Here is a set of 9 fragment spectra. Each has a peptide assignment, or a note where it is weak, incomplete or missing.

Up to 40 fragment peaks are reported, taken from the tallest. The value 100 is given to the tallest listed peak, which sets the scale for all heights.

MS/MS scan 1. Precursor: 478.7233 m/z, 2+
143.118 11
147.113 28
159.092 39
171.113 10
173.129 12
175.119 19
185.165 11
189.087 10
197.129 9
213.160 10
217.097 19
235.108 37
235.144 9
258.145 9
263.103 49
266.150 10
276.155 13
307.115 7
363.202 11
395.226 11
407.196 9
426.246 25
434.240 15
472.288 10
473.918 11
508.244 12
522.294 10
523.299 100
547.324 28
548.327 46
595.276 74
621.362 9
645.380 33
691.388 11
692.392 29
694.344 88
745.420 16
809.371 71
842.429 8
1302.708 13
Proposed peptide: FDVSTMEK
Probability correct: 99%
Alternatives: nothing close
Measured neutral mass: 955.432 Da | Order not shown by the fragments: none
Interpreted peaks: 694.344 is y_6; 595.276 is y_5; 809.371 is y_7; 263.103 is b_2; 235.108 is a_2; 147.113 is y_1; 276.155 is y_2; 508.244 is y_4; 189.087 is int(ST); 258.145 is y_2-H2O; 407.196 is y_3

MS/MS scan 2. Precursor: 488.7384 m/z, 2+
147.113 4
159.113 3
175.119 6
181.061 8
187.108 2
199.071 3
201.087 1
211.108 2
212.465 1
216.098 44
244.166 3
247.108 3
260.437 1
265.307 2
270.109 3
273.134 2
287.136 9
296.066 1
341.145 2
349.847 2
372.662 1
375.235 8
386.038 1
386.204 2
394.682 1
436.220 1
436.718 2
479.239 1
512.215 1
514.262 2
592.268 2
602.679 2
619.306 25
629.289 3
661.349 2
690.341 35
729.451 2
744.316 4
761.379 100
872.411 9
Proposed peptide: SQAAEDSLR
Probability correct: 99%
Alternatives: nothing close
Measured neutral mass: 975.462 Da | Order not shown by the fragments: S1-Q2, E5-D6, S7-L8
Interpreted peaks: 761.379 is y_7; 216.098 is b_2; 690.341 is y_6; 619.306 is y_5; 287.136 is b_3; 872.411 is y_8-NH3; 375.235 is y_3; 175.119 is y_1; 270.109 is b_3-NH3; 199.071 is b_2-NH3; 341.145 is b_4-NH3; 436.220 is y_8-H2O^2; 201.087 is int(AE)

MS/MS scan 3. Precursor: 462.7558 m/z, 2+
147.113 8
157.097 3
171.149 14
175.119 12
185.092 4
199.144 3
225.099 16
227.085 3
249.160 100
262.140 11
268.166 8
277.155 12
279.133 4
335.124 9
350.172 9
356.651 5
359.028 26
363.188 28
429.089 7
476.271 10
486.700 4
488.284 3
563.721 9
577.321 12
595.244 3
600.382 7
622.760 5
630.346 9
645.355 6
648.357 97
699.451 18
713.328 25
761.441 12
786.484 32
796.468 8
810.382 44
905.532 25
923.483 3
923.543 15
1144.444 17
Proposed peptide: YIATITDK
Probability correct: 99%
Alternatives: nothing close
Measured neutral mass: 923.497 Da | Order not shown by the fragments: none
Interpreted peaks: 249.160 is a_2; 648.357 is y_6; 363.188 is y_3; 277.155 is b_2; 577.321 is y_5; 761.441 is y_7; 262.140 is y_2; 476.271 is y_4; 630.346 is y_6-H2O; 147.113 is y_1; 645.355 is b_6-H2O

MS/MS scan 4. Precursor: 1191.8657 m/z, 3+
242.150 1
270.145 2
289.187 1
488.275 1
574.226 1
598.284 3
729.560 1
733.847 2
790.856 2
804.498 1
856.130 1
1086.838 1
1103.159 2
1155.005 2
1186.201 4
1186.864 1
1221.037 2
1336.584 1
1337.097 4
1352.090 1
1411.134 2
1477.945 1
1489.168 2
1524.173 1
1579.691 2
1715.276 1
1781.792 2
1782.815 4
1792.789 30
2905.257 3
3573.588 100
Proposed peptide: [Acetyl]-AGVEQAASFGGHLNGDLDPDDREEGTSSTAEEAAK
Probability correct: 60%
Alternatives: something unlisted (confidence 40%)
Measured neutral mass: 3572.575 Da
Interpreted peaks: 3573.588 is precursor; 1792.789 is y_17; 1186.201 is precursor-NH3^3; 2905.257 is y_28; 598.284 is b_6; 790.856 is y_15^2; 270.145 is b_3; 1781.792 is b_18; 1579.691 is y_31-NH3^2; 242.150 is a_3; 1524.173 is y_30^2; 289.187 is y_3

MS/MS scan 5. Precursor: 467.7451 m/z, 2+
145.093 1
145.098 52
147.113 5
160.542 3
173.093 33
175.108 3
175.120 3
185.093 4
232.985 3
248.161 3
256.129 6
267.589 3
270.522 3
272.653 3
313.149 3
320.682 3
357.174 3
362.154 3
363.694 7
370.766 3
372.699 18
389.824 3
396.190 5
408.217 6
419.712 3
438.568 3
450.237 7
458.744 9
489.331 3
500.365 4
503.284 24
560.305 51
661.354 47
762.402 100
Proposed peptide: TATTGPGTTK
Probability correct: 99%
Alternatives: nothing close
Measured neutral mass: 933.476 Da | Order not shown by the fragments: T1-A2, P6-T8
Interpreted peaks: 762.402 is y_8; 145.098 is a_2; 560.305 is y_6; 661.354 is y_7; 173.093 is b_2; 503.284 is y_5; 372.699 is y_8-H2O^2; 458.744 is precursor-H2O^2; 256.129 is b_3-H2O; 408.217 is y_9-H2O^2; 147.113 is y_1; 357.174 is b_4-H2O; 248.161 is y_2; 313.149 is int(TGPG)

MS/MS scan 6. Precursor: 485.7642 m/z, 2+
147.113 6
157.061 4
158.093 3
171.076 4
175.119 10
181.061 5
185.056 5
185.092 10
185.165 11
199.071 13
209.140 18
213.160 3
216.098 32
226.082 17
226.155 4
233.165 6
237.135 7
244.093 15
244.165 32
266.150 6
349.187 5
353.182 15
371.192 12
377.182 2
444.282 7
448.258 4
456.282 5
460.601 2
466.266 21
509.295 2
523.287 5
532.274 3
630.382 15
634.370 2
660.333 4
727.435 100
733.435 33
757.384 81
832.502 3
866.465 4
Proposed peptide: NEPSVSIPK
Probability correct: 99%
Alternatives: nothing close
Measured neutral mass: 969.514 Da | Order not shown by the fragments: N1-E2, S4-V5, S6-I7
Interpreted peaks: 727.435 is y_7; 216.098 is a_2; 244.165 is y_2; 226.082 is b_2-H2O; 630.382 is y_6; 244.093 is b_2; 371.192 is int(PSVS); 185.092 is int(PS); 444.282 is y_4; 147.113 is y_1; 226.155 is y_2-H2O

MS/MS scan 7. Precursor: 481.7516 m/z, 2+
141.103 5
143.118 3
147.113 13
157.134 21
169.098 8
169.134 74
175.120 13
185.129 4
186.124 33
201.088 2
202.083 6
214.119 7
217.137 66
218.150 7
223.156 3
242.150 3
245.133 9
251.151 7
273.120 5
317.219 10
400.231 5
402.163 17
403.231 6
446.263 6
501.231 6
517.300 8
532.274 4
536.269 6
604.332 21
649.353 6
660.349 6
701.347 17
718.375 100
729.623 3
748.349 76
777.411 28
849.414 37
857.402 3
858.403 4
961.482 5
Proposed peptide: LMNSAEVAK
Probability correct: 99%
Alternatives: nothing close
Measured neutral mass: 961.489 Da | Order not shown by the fragments: none
Interpreted peaks: 718.375 is y_7; 217.137 is a_2; 849.414 is y_8; 604.332 is y_6; 701.347 is y_7-NH3; 402.163 is int(NSAE); 147.113 is y_1; 317.219 is y_3; 245.133 is b_2; 517.300 is y_5; 218.150 is y_2; 446.263 is y_4; 202.083 is int(NS); 273.120 is int(NSA); 201.088 is int(AE)

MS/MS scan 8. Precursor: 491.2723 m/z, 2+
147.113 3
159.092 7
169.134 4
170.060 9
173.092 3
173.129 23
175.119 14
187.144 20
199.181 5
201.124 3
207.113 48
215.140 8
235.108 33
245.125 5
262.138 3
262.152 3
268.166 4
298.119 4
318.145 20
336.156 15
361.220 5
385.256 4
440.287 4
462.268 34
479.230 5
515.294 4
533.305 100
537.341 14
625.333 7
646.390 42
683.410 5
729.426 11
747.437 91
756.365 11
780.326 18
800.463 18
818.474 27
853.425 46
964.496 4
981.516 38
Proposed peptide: YATLATVSR
Probability correct: 99%
Alternatives: nothing close
Measured neutral mass: 980.530 Da | Order not shown by the fragments: none
Interpreted peaks: 533.305 is y_5; 747.437 is y_7; 207.113 is a_2; 646.390 is y_6; 462.268 is y_4; 235.108 is b_2; 818.474 is y_8; 173.129 is int(TV-CO); 318.145 is b_3-H2O; 187.144 is int(TL-CO); 800.463 is y_8-H2O; 336.156 is b_3; 175.119 is y_1; 729.426 is y_7-H2O; 215.140 is int(TL); 361.220 is y_3; 245.125 is y_2-NH3; 515.294 is y_5-H2O; 262.152 is y_2; 201.124 is int(TV); 173.092 is int(AT)

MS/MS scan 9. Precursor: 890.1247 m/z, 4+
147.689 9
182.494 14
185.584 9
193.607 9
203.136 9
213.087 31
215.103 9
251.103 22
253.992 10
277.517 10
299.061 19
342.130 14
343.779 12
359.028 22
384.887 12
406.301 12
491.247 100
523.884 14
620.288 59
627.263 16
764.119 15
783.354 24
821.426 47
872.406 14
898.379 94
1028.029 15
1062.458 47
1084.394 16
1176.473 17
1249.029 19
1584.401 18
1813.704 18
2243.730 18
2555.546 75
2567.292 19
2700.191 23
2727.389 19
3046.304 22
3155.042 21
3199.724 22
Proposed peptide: TPGDFNYAYQKPENAAGSPDEEDYDYESQEK
Probability correct: 60%
Alternatives: something unlisted (confidence 40%)
Measured neutral mass: 3556.470 Da
Interpreted peaks: 491.247 is y_4; 898.379 is y_7; 620.288 is y_5; 783.354 is y_6; 1249.029 is b_23^2; 1176.473 is y_9; 342.130 is int(PDE); 193.607 is y_3-H2O^2

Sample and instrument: Source species: Mus musculus. Desthiobiotinylated in vitro transcribed RNA probes on streptavidin beads incubated with differentiated CAD or N2a cell lysate; eluates TCA-precipitated, microwave-assisted trypsin digestion; nanoAcquity UPLC with Q Exactive, HCD; MaxQuant label-free. Proteolysis: trypsin. Run on Q Exactive HF. Fragment peaks have been charge-reduced to 1+ wherever their charge could be determined.